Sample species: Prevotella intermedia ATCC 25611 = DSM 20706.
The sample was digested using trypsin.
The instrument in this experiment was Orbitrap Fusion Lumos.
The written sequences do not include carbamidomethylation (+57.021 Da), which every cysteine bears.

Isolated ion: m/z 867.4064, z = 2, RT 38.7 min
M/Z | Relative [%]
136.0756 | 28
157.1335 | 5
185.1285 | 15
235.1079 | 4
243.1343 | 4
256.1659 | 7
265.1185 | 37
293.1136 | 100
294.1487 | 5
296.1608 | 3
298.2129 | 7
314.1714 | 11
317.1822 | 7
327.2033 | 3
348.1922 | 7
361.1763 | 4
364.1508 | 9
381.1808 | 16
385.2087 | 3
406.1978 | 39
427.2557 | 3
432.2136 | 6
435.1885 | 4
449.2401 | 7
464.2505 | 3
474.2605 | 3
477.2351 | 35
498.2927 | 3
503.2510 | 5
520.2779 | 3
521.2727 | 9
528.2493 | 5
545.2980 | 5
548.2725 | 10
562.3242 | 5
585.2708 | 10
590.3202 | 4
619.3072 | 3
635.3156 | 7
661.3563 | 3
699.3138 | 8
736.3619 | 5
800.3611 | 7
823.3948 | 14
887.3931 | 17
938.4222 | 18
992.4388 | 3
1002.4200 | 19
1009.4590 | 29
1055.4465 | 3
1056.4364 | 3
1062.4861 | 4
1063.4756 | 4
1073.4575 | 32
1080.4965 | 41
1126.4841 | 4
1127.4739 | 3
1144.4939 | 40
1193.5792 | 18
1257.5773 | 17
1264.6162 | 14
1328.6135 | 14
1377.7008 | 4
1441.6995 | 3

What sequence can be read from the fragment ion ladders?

The precursor, m/z 867.4064 with charge state 2+, has neutral mass 1732.798 Da.

y ions read from the C-terminal end; the starting point is water plus a proton (19.018):
y2 294.1487: +275.1309 = a gap that may be F + Q, or K + M(+15.99) (this step gives no order)
y3 381.1808: +87.0321 = S
y4 528.2493: +147.0685 = F
y5 585.2708: +57.0215 = G
y6 699.3138: +114.0430 = N
y7 800.3611: +101.0473 = T
y8 887.3931: +87.0320 = S
y9 1002.4200: +115.0269 = D
y10 1073.4575: +71.0375 = A
y11 1144.4939: +71.0364 = A
y12 1257.5773: +113.0834 = L/I
y13 1328.6135: +71.0362 = A
y14 1441.6995: +113.0860 = L/I
Intact peptide (MH+) less the final y ion: 292.11 = a gap that may be E + Y (this step gives no order)

b-ion ladder, read starting at the N-terminus, from a single proton (1.007):
b2 293.1136: +292.1063 = a gap that may be E + Y (this step gives no order)
b3 406.1978: +113.0842 = L/I
b4 477.2351: +71.0373 = A
b5 590.3202: +113.0851 = L/I
b6 661.3563: +71.0361 = A

Together the steps give [292.1063]LALAADSTNGFS[275.1309], with each open stretch written as its mass. L = Leu or Ile.

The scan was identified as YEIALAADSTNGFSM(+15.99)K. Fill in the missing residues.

292.1063 = YE (calculated 292.106)
275.1309 = M(+15.99)K (calculated 275.130)
The whole peptide comes to 1732.798 Da, against 1732.798 measured.

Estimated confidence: 0.99
Identified fragments:
136.0756  Imm-Y
157.1335  int. IA-CO
185.1285  int. IA
235.1079  int. FS
243.1343  int. EI
256.1659  int. ALA
265.1185  a2
293.1136  b2
294.1487  y2
296.1608  int. EIA-H2O
298.2129  int. IAL
314.1714  int. EIA
317.1822  y3-CH4SO
327.2033  int. ALAA
364.1508  y3-NH3
381.1808  y3
406.1978  b3
427.2557  int. EIAL
449.2401  a4
464.2505  y4-CH4SO
477.2351  b4
521.2727  y5-CH4SO
528.2493  y4
562.3242  a5
585.2708  y5
590.3202  b5
635.3156  y6-CH4SO
661.3563  b6
699.3138  y6
736.3619  y7-CH4SO
800.3611  y7
823.3948  y8-CH4SO
887.3931  y8
938.4222  y9-CH4SO
1002.4200  y9
1009.4590  y10-CH4SO
1055.4465  y10-H2O
1056.4364  y10-NH3
1073.4575  y10
1080.4965  y11-CH4SO
1126.4841  y11-H2O
1127.4739  y11-NH3
1144.4939  y11
1193.5792  y12-CH4SO
1257.5773  y12
1264.6162  y13-CH4SO
1328.6135  y13
1377.7008  y14-CH4SO
1441.6995  y14